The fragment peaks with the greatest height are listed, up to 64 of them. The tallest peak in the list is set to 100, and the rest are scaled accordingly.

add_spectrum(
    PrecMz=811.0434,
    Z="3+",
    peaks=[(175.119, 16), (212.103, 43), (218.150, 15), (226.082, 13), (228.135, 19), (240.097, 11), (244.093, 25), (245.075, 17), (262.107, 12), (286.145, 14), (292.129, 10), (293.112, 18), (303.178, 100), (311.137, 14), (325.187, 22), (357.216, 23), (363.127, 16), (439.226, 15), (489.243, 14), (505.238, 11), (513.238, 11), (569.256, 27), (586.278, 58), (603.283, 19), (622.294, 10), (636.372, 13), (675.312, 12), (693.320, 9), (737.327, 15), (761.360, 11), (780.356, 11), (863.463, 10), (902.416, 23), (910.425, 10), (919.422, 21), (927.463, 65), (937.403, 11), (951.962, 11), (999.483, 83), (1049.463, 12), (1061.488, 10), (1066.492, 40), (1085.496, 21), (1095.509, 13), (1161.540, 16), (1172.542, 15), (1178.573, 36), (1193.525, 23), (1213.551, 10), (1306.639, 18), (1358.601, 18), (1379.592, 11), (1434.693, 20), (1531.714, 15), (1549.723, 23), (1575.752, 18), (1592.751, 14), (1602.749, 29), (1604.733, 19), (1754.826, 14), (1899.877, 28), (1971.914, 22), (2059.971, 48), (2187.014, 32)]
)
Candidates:
1. FNKDQQSAFYEILNM[Oxidation]PNLNE	high
Mods: oxidation on M15 | Elemental formula: C107H159N27O36S | Bond coverage: 7 of 19 | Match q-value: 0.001 | Precursor neutral mass: 2430.108 Da
Fragment ions: 262.107 -> y_2; 586.278 -> y_5; 505.238 -> b_4; 761.360 -> b_6; 919.422 -> b_8; 1066.492 -> b_9; 1358.601 -> b_11; 1085.496 -> b_18²⁺; 244.093 -> y_2-H2O; 245.075 -> y_2-NH3; 569.256 -> y_5-NH3; 902.416 -> b_8-NH3; 1049.463 -> b_9-NH3; 325.187 -> int. PNL; 439.226 -> int. PNLN

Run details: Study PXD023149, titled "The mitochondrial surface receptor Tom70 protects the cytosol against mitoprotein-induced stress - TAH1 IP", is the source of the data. The sample was prepared from Saccharomyces cerevisiae. Recorded for this sample: material: cell lysate; extract: GFP-Trap immunoprecipitate. Peptides were produced with trypsin as the protease. Data acquired on Q Exactive HF. Multiply charged fragments may be listed at their singly charged m/z, since the data were charge-deconvoluted.